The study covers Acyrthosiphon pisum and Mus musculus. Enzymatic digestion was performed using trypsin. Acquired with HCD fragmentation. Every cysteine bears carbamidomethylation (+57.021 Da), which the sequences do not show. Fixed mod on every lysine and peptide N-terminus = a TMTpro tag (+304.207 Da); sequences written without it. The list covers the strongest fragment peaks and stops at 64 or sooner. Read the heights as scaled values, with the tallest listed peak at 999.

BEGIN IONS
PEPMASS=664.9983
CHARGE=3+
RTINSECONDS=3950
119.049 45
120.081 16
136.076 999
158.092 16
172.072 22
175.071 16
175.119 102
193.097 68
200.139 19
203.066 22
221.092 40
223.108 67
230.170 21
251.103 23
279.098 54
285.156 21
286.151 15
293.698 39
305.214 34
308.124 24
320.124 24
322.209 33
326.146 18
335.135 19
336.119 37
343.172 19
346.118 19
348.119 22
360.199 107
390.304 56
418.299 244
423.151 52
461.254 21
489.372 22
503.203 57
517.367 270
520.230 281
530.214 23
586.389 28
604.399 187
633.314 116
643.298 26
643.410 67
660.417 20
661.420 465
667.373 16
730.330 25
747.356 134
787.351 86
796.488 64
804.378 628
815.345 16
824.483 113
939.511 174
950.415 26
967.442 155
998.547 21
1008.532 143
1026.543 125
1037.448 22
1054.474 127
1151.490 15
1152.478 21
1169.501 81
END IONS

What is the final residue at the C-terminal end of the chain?
Arginine (R).

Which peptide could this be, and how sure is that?
LVSGYDSYGNICGQR [0.99]

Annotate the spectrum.
m/z 136.076: imm(Y)
m/z 158.092: y1-NH3
m/z 172.072: GN internal
m/z 175.071: DS-CO internal
m/z 175.119: y1
m/z 193.097: GY-CO internal
m/z 203.066: DS internal
m/z 221.092: GY internal
m/z 223.108: SY-CO internal
m/z 251.103: SY internal
m/z 279.098: YD internal
m/z 285.156: GNI internal
m/z 286.151: y2-NH3
m/z 305.214: whole tag
m/z 308.124: SGY internal
m/z 335.135: YGN internal
m/z 336.119: GYD internal
m/z 343.172: y3-NH3
m/z 346.118: CGQ internal
m/z 360.199: y3
m/z 390.304: a1
m/z 418.299: b1
m/z 423.151: SGYD internal
m/z 489.372: a2
m/z 503.203: y4-NH3
m/z 517.367: b2
m/z 520.230: y4
m/z 586.389: b3-H2O
m/z 604.399: b3
m/z 633.314: y5
m/z 643.410: b4-H2O
m/z 661.420: b4
m/z 730.330: y6-NH3
m/z 747.356: y6
m/z 787.351: y7-NH3
m/z 796.488: a5
m/z 804.378: y7
m/z 824.483: b5
m/z 939.511: b6
m/z 950.415: y8-NH3
m/z 967.442: y8
m/z 998.547: a7
m/z 1008.532: b7-H2O
m/z 1026.543: b7
m/z 1037.448: y9-NH3
m/z 1054.474: y9
m/z 1151.490: y10-H2O
m/z 1152.478: y10-NH3
m/z 1169.501: y10

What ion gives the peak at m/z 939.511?
m/z 939.511 is b6: the first 6 residues (LVSGYD), charge 1+.

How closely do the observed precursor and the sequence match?
m/z calculated: 664.9971. Resulting error: +1.8 ppm.